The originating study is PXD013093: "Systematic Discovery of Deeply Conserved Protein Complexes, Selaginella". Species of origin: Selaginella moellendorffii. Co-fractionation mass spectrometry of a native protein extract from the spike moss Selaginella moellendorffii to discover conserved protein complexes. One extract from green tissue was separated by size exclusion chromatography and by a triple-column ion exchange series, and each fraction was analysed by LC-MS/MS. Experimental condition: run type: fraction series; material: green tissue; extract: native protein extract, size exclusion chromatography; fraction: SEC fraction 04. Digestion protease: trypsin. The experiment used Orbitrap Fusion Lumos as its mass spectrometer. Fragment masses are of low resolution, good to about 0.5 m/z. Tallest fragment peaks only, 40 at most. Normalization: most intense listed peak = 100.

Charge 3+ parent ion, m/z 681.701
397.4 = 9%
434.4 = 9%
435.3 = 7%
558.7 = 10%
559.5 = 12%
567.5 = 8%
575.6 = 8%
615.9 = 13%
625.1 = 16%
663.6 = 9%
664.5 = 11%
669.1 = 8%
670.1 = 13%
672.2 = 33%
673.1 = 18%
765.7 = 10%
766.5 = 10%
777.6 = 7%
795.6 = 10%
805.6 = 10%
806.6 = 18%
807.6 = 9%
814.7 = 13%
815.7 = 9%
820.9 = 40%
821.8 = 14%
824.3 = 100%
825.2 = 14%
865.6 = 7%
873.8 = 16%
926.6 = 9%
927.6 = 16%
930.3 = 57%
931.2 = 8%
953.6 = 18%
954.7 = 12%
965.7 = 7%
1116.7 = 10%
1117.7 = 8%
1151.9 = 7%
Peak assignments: y5 (567.5) | y7 (795.6) | y15^2+ (824.3) | y16^2+ (873.8) | y17^2+ (930.3) | y18^2+ (965.7) | b4 (397.4) | b12^2+ (625.1) | y14-H2O^2+ (766.5) | b12-H2O^2+ (615.9)
Top candidate: LALVPRPESEGVLDTFSGR
Chance of being right: 0.90
Calculated monoisotopic mass: 2042.0797 Da | Share of listed intensity explained: 39% | Observed mass: 2042.081 Da | Order not fixed by the main ion series: P5-V12, L13-D14, T15-R19